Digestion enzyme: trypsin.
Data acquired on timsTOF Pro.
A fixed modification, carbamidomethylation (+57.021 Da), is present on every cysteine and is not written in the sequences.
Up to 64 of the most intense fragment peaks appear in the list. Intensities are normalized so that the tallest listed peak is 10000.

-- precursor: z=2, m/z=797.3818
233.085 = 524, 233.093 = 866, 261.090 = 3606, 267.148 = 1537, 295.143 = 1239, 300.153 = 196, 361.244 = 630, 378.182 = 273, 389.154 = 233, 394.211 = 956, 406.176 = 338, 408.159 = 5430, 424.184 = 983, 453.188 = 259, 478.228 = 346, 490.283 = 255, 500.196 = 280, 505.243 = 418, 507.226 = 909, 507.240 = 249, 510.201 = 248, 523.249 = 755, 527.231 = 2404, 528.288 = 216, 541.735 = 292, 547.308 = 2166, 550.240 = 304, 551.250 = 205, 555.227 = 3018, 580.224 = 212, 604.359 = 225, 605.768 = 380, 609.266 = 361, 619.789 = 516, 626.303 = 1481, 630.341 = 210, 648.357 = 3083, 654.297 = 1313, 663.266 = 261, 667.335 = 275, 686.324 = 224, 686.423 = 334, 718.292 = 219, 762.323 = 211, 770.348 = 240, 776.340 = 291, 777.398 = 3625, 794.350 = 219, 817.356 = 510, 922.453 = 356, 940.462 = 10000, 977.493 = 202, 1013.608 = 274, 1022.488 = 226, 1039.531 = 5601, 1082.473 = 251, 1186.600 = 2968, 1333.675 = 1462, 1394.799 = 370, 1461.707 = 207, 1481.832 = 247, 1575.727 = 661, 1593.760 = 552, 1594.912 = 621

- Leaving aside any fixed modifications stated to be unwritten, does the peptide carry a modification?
  Modifications to report: none.

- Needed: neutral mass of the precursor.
  1592.749 Da, from (m/z − 1.00728) × 2.

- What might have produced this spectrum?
  MEFFVYETGETIK [confident, 99%]

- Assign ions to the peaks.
  y8 940.462, y9 1039.531, b3 408.159, y7 777.398, b2 261.090, y6 648.357, b4 555.227, y10 1186.600, a4 527.231, y5 547.308, internal FF-CO 267.148, a5 626.303, y11 1333.675, b5 654.297, internal FF 295.143, internal EFF 424.184, internal FFV 394.211, a2 233.093, y3 361.244, prec 1593.760, b6 817.356, y8-H2O 922.453, internal EFF-H2O 406.176, y11++ 667.335, y4 490.283, y6-H2O 630.341

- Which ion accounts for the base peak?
  What appears at m/z 940.462 is y8, namely the last 8 residues (YETGETIK), charge 1+.